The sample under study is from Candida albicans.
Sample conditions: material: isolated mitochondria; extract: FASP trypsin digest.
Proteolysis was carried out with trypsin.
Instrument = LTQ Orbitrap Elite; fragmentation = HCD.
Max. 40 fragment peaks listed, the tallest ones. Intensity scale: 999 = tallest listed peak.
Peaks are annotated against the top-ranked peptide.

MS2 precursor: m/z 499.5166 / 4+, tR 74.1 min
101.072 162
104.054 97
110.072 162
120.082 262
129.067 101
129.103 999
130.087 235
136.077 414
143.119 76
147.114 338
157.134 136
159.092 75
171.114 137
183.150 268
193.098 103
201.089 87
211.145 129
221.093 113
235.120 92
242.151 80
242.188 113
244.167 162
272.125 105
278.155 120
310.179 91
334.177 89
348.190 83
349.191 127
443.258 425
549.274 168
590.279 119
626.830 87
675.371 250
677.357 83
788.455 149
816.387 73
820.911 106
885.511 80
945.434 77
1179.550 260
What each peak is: 110.072 [imm. H]; 120.082 [imm. F]; 129.103 [y1-H2O]; 130.087 [y1-NH3]; 136.077 [imm. Y]; 143.119 [a2]; 147.114 [y1]; 171.114 [b2]; 242.151 [b3]; 310.179 [y2]; 334.177 [int(LGY)]; 590.279 [y10(2+)]; 816.387 [y7]; 820.911 [y14(2+)]; 945.434 [y8]; 1179.550 [y10]
Rank 1: LGALGYLKPHEGSTFNYK
Confidence in the match: 90%
Chemical formula: C93H139N23O26 | Intensity explained: 51% | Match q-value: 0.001 | Source protein: Mitochondrial 54S ribosomal protein YmL10/YmL18 (MRPL10, Q59ZI7) | Protein positions: 25-42 | Residues the ladder does not order: L1-G2, G5-K8, P9-H10, G12-N16